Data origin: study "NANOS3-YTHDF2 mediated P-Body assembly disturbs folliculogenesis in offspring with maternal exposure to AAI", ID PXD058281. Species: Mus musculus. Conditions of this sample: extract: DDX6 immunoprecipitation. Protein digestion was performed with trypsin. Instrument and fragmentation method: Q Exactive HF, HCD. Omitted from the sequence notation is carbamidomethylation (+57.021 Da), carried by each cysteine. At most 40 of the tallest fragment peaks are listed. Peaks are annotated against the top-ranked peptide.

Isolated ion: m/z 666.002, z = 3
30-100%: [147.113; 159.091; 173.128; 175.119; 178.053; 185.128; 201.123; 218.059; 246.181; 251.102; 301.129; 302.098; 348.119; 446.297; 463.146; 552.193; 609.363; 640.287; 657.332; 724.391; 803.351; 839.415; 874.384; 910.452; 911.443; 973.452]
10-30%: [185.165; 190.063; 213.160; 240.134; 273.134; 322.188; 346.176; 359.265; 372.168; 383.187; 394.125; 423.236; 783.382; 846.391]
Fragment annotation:
147.113 y1
173.128 SI-CO internal
185.128 AL internal
185.165 VL-CO internal
190.063 a2
201.123 SI internal
213.160 VL internal
218.059 b2
246.181 y2
251.102 YS internal
273.134 HY-CO internal
301.129 HY internal
302.098 ADD internal
322.188 ALH internal
359.265 y3
372.168 HYA internal
394.125 DDY internal
423.236 TALH internal
446.297 y4
609.363 y5
640.287 b6
724.391 y6
803.351 b7
839.415 y7
846.391 a8
874.384 b8
910.452 y8
973.452 b9
Rank 1: GCTALHYAVLADDYSIVK
Confidence in the match: 0.99
Modified residues: only the fixed ones | Intensity explained: 72% | From protein: Mitochondrial disaggregase (Clpb, Q60649) | Neutral mass: 1994.984 Da